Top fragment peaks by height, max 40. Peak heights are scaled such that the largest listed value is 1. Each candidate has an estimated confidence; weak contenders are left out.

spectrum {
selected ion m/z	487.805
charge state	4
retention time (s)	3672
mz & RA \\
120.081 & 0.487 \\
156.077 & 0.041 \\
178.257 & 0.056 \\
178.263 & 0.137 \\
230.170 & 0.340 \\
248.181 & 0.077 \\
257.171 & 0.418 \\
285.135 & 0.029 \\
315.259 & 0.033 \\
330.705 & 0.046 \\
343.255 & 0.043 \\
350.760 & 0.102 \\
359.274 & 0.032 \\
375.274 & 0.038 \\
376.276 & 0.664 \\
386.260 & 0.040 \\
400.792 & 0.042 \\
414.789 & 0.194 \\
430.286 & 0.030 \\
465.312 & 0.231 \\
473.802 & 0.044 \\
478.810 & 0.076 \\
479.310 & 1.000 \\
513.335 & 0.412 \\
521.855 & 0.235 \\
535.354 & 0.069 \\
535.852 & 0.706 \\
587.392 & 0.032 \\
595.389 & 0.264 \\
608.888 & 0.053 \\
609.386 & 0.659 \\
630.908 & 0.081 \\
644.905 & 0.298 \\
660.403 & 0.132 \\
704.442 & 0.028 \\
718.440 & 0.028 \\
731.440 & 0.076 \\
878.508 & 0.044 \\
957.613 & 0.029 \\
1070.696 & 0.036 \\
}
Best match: (+229.16)-LK(+229.16)QELFAFHK(+229.16) 99%
Theoretical neutral mass: 1947.1914 Da | Explained intensity: 78% | Protein: Lethal(2) giant larvae protein homolog 1 (Llgl1, A0A8C2LPP6) | Position in protein: 18-27 | Organism: Cricetulus griseus
Peak labels:
479.310	b4(2+)
535.852	b5(2+)
376.276	y1
609.386	b6(2+)
120.081	imm F
257.171	y2(2+)
513.335	y2
230.170	intact tag
644.905	b7(2+)
414.789	b3(2+)
660.403	y3
350.760	b2(2+)
731.440	y4
330.705	y3(2+)
878.508	y5
343.255	b1
1070.696	b5
315.259	a1
285.135	internal FH
957.613	b4
718.440	b8(2+)

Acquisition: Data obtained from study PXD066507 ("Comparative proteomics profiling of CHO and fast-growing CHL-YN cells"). The sample under study is from Cricetulus griseus. The sample: tmt channels: CHO-K1-IgG cells, CHL-YN-IgG cells, lung tissue (triplicates); fraction: 23. The digest was prepared with trypsin. Which instrument and fragmentation? Orbitrap Fusion Lumos and HCD.